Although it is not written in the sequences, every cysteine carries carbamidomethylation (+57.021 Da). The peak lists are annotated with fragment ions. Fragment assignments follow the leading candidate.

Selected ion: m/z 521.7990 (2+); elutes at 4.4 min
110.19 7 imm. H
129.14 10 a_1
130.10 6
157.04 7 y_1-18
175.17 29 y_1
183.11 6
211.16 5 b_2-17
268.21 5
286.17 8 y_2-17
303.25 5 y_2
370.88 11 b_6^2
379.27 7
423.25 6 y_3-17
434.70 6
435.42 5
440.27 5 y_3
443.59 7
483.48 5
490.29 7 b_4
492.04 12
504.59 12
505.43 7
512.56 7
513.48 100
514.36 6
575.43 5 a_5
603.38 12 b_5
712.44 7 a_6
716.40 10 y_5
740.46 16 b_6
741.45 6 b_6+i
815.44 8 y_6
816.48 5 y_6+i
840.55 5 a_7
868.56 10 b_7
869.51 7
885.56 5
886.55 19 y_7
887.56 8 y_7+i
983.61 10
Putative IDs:
  RAVYLHQR, confident
Chemical formula: C46H75N17O11; Precursor mass error: +0.2 ppm; Bond coverage: 7 of 7; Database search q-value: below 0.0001; Species: Escherichia coli; Measured neutral mass: 1041.583 Da; Order not shown by the fragments: none

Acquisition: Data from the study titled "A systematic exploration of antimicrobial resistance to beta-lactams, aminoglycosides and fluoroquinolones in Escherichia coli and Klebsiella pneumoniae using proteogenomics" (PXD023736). The sample under study is from Escherichia coli. Experimental condition: material: cell pellet; medium: Mueller-Hinton II broth; time: overnight culture. The peptides come from proteins digested with trypsin. Recorded with HCD fragmentation (instrument: Orbitrap Fusion Lumos). The fragment scans are low resolution (about ±0.5 m/z).